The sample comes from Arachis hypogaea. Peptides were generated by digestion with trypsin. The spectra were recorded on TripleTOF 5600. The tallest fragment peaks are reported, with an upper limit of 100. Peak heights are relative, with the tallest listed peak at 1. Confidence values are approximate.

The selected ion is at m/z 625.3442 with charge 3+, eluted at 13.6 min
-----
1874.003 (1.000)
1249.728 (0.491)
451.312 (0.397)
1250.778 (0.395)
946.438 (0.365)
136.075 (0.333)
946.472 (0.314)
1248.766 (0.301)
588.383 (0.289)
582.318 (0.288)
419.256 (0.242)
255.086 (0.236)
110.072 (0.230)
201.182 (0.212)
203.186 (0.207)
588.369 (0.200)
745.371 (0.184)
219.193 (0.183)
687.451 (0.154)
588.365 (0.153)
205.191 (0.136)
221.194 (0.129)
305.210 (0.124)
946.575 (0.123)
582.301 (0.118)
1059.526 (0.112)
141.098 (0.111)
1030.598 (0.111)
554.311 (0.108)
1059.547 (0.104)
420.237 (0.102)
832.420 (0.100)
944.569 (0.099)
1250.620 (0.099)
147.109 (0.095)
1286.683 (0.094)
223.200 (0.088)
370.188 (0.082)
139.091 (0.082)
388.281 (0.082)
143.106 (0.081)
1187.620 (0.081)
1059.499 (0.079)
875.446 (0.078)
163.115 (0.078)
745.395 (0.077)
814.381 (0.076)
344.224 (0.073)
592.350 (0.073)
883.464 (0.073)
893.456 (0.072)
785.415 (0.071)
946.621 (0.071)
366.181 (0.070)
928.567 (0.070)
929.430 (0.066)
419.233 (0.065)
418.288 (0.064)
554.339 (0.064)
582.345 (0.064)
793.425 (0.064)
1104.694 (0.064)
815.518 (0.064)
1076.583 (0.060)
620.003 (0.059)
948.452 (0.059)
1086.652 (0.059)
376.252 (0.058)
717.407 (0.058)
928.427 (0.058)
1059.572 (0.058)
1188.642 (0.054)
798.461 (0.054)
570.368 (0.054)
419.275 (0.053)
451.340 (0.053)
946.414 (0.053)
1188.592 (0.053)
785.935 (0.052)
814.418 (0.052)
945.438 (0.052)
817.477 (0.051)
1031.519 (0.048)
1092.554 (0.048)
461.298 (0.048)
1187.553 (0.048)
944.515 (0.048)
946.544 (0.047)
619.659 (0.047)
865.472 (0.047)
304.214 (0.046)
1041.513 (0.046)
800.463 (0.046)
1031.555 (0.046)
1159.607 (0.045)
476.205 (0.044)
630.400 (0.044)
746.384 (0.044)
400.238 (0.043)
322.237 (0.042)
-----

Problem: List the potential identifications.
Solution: [iTRAQ8plex]-NYYSNLQVHK[iTRAQ8plex] [99%]

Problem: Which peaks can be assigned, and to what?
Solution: 451.31 (y1); 588.38 (y2); 687.45 (y3); 344.22 (y3++); 815.52 (y4); 419.26 (b1); 582.32 (b2); 745.37 (b3); 832.42 (b4); 946.47 (b5); 1059.55 (b6); 1187.62 (b7); 1286.68 (b8); 570.37 (y2-H2O); 814.42 (b4-H2O); 929.43 (b5-NH3); 1041.51 (b6-H2O); 554.34 (a2); 1031.56 (a6); 1159.61 (a7); 110.07 (imm. H); 136.08 (imm. Y)

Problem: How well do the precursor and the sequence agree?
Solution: A theoretical m/z of 625.3509 puts the error at -10.7 ppm.

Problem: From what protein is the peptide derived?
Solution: peroxidase (Ahy_A04g020868, A0A445DIV1), residues 258 to 267.

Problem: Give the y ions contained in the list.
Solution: y1, y2, y3 and y4.